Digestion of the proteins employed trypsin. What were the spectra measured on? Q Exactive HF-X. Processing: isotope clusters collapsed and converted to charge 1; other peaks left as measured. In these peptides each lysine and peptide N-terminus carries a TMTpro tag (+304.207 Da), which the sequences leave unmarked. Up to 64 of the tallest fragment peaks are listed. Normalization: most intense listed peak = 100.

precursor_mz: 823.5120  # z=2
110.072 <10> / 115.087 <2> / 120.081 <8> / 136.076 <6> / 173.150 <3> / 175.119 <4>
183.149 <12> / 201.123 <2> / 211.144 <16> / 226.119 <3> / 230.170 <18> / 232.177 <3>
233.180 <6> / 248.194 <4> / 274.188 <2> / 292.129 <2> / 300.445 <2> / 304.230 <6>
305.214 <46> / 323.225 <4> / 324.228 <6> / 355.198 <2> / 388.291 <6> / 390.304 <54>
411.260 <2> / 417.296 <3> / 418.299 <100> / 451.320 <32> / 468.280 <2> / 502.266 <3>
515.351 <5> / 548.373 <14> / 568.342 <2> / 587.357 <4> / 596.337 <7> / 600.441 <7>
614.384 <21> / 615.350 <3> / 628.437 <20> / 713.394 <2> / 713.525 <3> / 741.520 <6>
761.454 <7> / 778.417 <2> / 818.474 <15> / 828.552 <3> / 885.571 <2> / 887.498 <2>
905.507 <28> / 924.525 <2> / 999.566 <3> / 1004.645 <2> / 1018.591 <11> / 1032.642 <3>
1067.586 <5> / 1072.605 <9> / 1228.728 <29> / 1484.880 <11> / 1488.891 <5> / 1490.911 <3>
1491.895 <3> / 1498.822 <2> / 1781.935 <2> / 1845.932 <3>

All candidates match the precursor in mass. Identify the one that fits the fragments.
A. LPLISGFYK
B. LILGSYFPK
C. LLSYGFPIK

A, LPLISGFYK. Match counts for b and y ions: 14 for A, 4 for B and 3 for C.

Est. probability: 0.99
Assigned peaks: 451.320 y1 +K; 614.384 y2 +Y; 761.454 y3 +F; 818.474 y4 +G; 905.507 y5 +S; 1018.591 y6 +I; 1228.728 y8 +PL; 418.299 b1 +L; 515.351 b2 +P; 628.437 b3 +L; 741.520 b4 +I; 828.552 b5 +S; 885.571 b6 +G; 1032.642 b7 +F; 887.498 y5-H2O; 390.304 a1; 600.441 a3; 713.525 a4; 1004.645 a7; 183.149 PL-CO internal; 201.123 IS internal; 211.144 PL internal; 292.129 SGF internal; 324.228 PLI internal; 411.260 PLIS internal; 468.280 PLISG internal; 615.350 PLISGF internal; 120.081 immonium F; 136.076 immonium Y; 305.214 tag ion